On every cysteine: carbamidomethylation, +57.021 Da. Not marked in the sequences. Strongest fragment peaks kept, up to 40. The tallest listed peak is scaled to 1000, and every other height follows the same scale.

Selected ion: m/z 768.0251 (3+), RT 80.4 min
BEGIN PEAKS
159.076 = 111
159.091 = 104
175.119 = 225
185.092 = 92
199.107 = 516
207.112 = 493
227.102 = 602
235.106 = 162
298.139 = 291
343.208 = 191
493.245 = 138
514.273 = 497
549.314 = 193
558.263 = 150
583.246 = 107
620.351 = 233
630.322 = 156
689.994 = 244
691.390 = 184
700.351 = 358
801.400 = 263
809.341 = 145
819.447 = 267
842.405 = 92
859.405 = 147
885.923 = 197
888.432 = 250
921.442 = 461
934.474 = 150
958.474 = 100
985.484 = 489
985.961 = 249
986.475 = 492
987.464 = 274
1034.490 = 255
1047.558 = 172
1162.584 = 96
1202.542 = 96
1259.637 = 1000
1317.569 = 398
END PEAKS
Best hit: YAPEASAESHPDLDQAAGFAVR
Confidence in the match: 90%
Modified residues: none
Calculated mass: 2301.0662 Da
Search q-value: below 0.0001
From protein: Lysine--tRNA ligase (lysS, Q5LW87)
Position in protein: 425-446
Taxon: Ruegeria pomeroyi
Neutral mass: 2301.053 Da
Matched peaks: 175.119 (y1) | 199.107 (internal-PE-CO) | 207.112 (a2) | 227.102 (internal-PE) | 235.106 (b2) | 298.139 (internal-APE) | 549.314 (y5) | 620.351 (y6) | 630.322 (y12++) | 689.994 (y20+++) | 691.390 (y7) | 819.447 (y8) | 842.405 (y16++) | 885.923 (y17++) | 921.442 (y18++) | 934.474 (y9) | 985.961 (y19++) | 1034.490 (y20++) | 1047.558 (y10) | 1162.584 (y11) | 1259.637 (y12)
Probable second peptide in the scan: ASGDARPGFVEDDPSTWGNPAR (3+), giving 159.076 (b2) | 343.208 (y3) | 514.273 (y5) | 558.263 (b6) | 700.351 (y6) | 801.400 (y7) | 859.405 (b9) | 888.432 (y8) | 958.474 (b10) | 985.484 (y9) | 1202.542 (b12) | 1317.569 (b13)

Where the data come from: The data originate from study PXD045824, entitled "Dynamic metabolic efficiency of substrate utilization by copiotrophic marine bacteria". The study's record names Alteromonas macleodii and Ruegeria pomeroyi DSS-3. The sample: strain: DSS-3; material: cells; medium: glucose + acetate. Cleavage enzyme: trypsin. Data were collected on Orbitrap Fusion.